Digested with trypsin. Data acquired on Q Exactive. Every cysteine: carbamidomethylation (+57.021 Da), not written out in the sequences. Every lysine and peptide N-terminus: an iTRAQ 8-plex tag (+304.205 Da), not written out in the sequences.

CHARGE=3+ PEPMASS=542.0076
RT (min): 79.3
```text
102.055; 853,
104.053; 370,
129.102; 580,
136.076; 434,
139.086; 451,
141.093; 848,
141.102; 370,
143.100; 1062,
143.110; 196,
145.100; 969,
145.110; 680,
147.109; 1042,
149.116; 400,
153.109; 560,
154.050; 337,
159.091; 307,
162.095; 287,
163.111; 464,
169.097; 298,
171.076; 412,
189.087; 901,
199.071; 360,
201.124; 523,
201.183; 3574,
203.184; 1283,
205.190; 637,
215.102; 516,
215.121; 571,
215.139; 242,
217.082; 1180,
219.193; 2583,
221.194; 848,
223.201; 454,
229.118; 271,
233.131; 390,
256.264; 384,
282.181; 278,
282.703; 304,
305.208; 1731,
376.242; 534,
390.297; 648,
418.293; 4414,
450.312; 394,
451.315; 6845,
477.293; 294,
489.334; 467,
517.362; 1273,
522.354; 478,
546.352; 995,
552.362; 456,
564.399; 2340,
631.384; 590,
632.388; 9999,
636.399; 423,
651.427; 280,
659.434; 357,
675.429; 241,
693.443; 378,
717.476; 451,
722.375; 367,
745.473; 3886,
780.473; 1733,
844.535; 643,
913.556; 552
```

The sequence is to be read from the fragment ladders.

The precursor's neutral mass is 1623.001 Da, given m/z 542.0076 and charge 3+.

We read the y series from the C-terminus, starting from water plus a proton (19.018):
y1 451.315: +432.297 = K(+304.21)
y2 564.399: +113.084 = L/I
y3 693.443: +129.044 = E
y4 780.473: +87.030 = S
Beyond the last y ion, up to the whole peptide (MH+): 843.54 = a gap, left open

b ions, from the N-terminus, starting at a proton (1.007):
b1 418.293: +417.286 = L/I with the terminal +304.21
b2 517.362: +99.069 = V
b3 632.388: +115.026 = D
b4 745.473: +113.085 = L/I
b5 844.535: +99.062 = V

The peptide comes out as IVDLVSELK, calculated mass 1623.007 Da. The masses do not tell L from I, so that choice is not read from the ladders.

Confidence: 99%
Peak identities: 451.315 -> y1; 564.399 -> y2; 282.703 -> y2^2+; 693.443 -> y3; 780.473 -> y4; 418.293 -> b1; 517.362 -> b2; 632.388 -> b3; 745.473 -> b4; 844.535 -> b5; 675.429 -> y3-H2O; 913.556 -> b6-H2O; 390.297 -> a1; 717.476 -> a4; 189.087 -> internal-SE-CO; 199.071 -> internal-SE-H2O; 201.124 -> internal-DL-CO; 215.102 -> internal-VD; 217.082 -> internal-SE; 229.118 -> internal-DL; 102.055 -> immonium E; 305.208 -> whole tag